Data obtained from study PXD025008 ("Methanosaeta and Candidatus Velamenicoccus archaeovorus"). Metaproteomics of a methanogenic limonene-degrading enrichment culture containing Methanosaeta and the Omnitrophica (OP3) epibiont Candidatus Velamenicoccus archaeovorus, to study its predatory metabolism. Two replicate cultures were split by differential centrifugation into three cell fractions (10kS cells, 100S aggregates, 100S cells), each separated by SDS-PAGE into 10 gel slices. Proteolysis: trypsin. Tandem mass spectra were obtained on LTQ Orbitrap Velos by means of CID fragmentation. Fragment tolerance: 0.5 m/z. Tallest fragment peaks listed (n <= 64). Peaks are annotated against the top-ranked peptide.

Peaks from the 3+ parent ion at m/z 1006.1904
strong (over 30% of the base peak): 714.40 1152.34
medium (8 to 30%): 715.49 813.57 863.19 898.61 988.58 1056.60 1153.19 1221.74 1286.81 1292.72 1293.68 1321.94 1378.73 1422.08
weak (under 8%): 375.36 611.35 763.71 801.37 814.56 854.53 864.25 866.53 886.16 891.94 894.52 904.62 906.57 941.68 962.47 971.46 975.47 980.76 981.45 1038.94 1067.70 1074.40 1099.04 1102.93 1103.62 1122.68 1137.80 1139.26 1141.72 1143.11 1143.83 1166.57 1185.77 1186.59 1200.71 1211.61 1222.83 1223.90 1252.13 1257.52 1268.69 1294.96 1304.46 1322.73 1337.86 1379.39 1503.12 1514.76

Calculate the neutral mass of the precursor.
Neutral mass = 3 × (m/z − 1.00728) = 3015.549 Da.

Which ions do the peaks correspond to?
1152.34,b21^2
714.40,y6
1292.72,b12
715.49,y6 13C
1293.68,b12 13C
863.19,y15^2
813.57,y7
1321.94,b24^2
1221.74,b11
1056.60,y9
898.61,y16^2
1422.08,b26^2
1286.81,y11
1257.52,b23^2
1122.68,b10
1222.83,b11 13C
1185.77,y10
894.52,b8
1102.93,b20^2
1514.76,y13
1186.59,y10 13C
941.68,y8
375.36,y3
1200.71,b22^2
1268.69,y11-H2O

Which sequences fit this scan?
AFVFGKEDLDVAPIDITEDQVPLEISR, 0.99

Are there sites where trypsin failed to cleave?
The missed-cleavage count is 1, with no cut after K6.